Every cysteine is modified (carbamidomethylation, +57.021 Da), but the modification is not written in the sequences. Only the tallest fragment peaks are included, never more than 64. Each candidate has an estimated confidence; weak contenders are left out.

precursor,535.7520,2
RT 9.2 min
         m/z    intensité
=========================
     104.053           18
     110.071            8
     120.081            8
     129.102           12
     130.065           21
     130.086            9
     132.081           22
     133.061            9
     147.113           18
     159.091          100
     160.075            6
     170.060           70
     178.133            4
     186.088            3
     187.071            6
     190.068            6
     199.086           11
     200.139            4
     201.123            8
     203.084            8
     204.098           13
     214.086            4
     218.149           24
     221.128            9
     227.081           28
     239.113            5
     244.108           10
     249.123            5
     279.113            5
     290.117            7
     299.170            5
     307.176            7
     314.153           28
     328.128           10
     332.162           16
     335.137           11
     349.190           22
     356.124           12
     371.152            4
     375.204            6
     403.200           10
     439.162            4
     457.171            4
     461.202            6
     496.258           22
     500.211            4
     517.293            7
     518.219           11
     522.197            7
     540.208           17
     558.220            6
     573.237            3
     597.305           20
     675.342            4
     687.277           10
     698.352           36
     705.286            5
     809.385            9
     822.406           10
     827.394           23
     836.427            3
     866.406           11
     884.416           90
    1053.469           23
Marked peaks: 147.113 [y1 +K]; 218.149 [y2 +A]; 349.190 [y3 +M]; 496.258 [y4 +F]; 597.305 [y5 +T]; 698.352 [y6 +T]; 827.394 [y7 +E]; 884.416 [y8 +G]; 244.108 [b2 +WG]; 129.102 [y1-H2O]; 130.086 [y1-NH3]; 200.139 [y2-H2O]; 201.123 [y2-NH3]; 332.162 [y3-NH3]; 809.385 [y7-H2O]; 866.406 [y8-H2O]; 187.071 [int GE]; 203.084 [int MA]; 221.128 [int TF-CO]; 249.123 [int TF]; 279.113 [int FM]; 104.053 [immonium M]; 120.081 [immonium F]; 159.091 [immonium W]
Top candidate: WGETTFMAK
Est. probability: 0.99
Molecular formula: C49H71N11O14S
Mass error: -0.8 ppm
Bond coverage: 8 of 8
Observed mass: 1069.489 Da
Stretches of unproven order: none

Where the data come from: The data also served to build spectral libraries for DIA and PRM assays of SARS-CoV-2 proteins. The digestion used trypsin. Mass spectrometer used: Orbitrap Fusion Lumos.